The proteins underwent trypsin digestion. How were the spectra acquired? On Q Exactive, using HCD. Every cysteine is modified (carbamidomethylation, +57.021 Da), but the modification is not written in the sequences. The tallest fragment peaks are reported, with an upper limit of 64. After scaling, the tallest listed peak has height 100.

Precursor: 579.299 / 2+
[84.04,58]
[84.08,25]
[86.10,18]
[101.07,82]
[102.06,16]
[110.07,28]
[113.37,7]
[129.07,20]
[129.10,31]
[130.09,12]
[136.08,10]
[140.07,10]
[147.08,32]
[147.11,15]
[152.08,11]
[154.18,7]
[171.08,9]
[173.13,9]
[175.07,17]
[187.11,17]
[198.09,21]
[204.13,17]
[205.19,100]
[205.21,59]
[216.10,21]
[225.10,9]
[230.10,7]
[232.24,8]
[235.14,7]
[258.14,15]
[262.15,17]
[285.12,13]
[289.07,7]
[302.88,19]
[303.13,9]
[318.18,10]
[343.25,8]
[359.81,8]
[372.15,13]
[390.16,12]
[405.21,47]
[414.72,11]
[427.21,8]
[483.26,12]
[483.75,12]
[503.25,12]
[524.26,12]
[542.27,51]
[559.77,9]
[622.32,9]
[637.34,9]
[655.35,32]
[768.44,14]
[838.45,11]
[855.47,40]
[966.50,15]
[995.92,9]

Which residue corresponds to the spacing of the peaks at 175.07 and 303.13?
The gap amounts to 128.06; the matching residue is glutamine (Q) at residue mass 128.06.

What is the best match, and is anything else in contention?
1. SSQSLLHSNGK [near certain]

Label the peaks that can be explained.
84.04 Q-NH3 immonium
84.08 K-NH3 immonium
86.10 L/I immonium
101.07 Q immonium
110.07 H immonium
129.10 y1-H2O
130.09 y1-NH3
147.08 a2
147.11 y1
175.07 b2
187.11 y2-NH3
198.09 internal SQ-H2O
204.13 y2
216.10 internal SQ
225.10 internal HS
285.12 b3-H2O
303.13 b3
318.18 y3
372.15 b4-H2O
390.16 b4
405.21 y4
483.26 y9-H2O^2
483.75 y9-NH3^2
503.25 b5
524.26 y5-H2O
542.27 y5
637.34 y6-H2O
655.35 y6
768.44 y7
838.45 y8-NH3
855.47 y8
966.50 y9-NH3

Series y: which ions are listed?
y1, y2, y3, y4, y5, y6, y7 and y8.

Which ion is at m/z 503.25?
The ion b5 gives the peak at m/z 503.25; it corresponds to the first 5 residues (SSQSL), charge 1+.